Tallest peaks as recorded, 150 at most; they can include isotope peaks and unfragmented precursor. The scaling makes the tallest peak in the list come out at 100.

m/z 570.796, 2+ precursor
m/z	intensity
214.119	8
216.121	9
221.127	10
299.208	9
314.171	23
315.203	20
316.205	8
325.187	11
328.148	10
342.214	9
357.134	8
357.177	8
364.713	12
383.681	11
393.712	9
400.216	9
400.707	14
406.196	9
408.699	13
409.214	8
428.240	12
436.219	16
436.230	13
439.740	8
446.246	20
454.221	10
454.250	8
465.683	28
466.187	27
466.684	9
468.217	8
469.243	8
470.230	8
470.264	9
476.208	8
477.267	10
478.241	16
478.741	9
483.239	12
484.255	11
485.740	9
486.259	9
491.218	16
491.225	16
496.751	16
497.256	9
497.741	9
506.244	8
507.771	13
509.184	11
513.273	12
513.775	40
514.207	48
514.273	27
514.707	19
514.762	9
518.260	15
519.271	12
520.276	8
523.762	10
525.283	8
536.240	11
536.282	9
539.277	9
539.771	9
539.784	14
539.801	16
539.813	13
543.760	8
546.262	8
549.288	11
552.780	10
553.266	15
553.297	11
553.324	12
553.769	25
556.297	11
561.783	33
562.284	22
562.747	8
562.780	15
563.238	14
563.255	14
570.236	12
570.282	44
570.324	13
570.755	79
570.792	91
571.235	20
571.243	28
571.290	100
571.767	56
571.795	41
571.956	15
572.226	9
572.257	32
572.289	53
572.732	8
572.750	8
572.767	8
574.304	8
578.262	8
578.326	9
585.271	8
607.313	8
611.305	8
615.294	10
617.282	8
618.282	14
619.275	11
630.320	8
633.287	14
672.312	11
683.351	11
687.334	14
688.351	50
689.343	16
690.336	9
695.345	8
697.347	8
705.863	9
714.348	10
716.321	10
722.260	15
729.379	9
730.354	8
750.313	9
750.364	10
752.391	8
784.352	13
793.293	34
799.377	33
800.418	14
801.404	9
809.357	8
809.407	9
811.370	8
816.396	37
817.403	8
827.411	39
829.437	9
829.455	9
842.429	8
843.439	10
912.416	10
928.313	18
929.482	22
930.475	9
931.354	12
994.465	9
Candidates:
1. NPLQNQMPAK - 99%
Bonds covered: 8 of 9
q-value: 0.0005
Neutral mass: 1139.577 Da
Assigned peaks: 571.290: p^2+ isotope | 570.792: p^2+ | 688.351: y6 | 571.795: p^2+ 2nd isotope | 513.775: y9^2+ | 816.396: y7 | 799.377: y7-NH3 | 561.783: p-H2O^2+ | 514.273: y9^2+ isotope | 929.482: y8 | 562.284: p-H2O^2+ isotope | 315.203: y3 | 446.246: y4 | 436.219: b4-NH3 | 408.699: y7^2+ | 484.255: internal-LQNQ | 325.187: b3 | 549.288: b5-H2O | 994.465: b9 | 817.403: y7 isotope | 316.205: y3 isotope | 809.357: b7-NH3 | 695.345: b6 | 574.304: y5

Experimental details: Sampled organism(s): Phocaeicola dorei CL02T00C15. Sample details: strain: CL02T00C15; medium: SAB+ broth. Protein digestion was performed with trypsin. The instrument used was timsTOF Pro.